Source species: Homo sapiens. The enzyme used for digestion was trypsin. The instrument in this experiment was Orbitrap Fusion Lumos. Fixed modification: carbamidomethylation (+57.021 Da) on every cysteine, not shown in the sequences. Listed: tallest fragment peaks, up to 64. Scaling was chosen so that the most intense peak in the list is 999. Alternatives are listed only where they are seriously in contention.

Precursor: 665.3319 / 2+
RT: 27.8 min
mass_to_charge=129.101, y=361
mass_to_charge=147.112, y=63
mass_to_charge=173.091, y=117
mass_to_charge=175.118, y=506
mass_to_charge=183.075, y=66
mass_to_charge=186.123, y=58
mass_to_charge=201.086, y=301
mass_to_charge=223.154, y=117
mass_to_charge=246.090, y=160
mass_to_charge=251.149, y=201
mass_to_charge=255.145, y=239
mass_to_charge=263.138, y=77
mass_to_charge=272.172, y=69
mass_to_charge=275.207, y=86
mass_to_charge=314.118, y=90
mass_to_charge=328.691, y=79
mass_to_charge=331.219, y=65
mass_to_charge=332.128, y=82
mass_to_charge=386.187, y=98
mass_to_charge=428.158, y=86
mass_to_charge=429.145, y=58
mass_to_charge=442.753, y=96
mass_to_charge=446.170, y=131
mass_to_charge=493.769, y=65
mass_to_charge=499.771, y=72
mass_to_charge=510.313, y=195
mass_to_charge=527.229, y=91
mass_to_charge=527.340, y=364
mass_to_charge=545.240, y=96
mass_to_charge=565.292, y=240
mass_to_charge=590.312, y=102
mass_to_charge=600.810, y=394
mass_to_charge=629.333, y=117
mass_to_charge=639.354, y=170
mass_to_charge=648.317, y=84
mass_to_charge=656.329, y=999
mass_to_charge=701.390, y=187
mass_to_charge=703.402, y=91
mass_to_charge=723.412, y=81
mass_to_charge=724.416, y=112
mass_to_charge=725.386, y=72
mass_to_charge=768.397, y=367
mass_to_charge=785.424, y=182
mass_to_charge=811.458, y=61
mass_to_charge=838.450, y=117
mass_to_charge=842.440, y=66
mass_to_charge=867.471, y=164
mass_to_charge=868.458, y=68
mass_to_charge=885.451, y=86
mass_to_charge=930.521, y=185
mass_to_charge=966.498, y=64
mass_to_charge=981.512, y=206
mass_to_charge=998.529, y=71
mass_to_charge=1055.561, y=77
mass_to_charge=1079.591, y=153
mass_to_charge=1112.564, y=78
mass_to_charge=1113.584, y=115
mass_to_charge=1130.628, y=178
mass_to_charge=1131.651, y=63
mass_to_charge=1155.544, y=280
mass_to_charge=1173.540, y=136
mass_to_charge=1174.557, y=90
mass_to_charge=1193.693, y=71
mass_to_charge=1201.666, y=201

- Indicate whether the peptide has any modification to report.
  Modifications to report: none.

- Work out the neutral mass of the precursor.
  1328.649 Da [(m/z − 1.00728) × 2].

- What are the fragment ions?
  175.12 y(1) | 331.22 y(2) | 527.34 y(4) | 328.69 y(5) 2+ | 785.42 y(6) | 442.75 y(7) 2+ | 998.53 y(8) | 499.77 y(8) 2+ | 565.29 y(9) 2+ | 600.81 y(10) 2+ | 201.09 b(2) | 332.13 b(3) | 446.17 b(4) | 545.24 b(5) | 1155.54 b(10) | 510.31 y(4)-NH3 | 639.35 y(5)-NH3 | 768.40 y(6)-NH3 | 867.47 y(7)-NH3 | 981.51 y(8)-NH3 | 183.08 b(2)-H2O | 314.12 b(3)-H2O | 428.16 b(4)-H2O | 429.15 b(4)-NH3 | 527.23 b(5)-H2O | 173.09 a(2) | 656.33 p-H2O 2+ | 246.09 int(MN)

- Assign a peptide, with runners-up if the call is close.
  EAMNVEEPVRR (prob. 99%)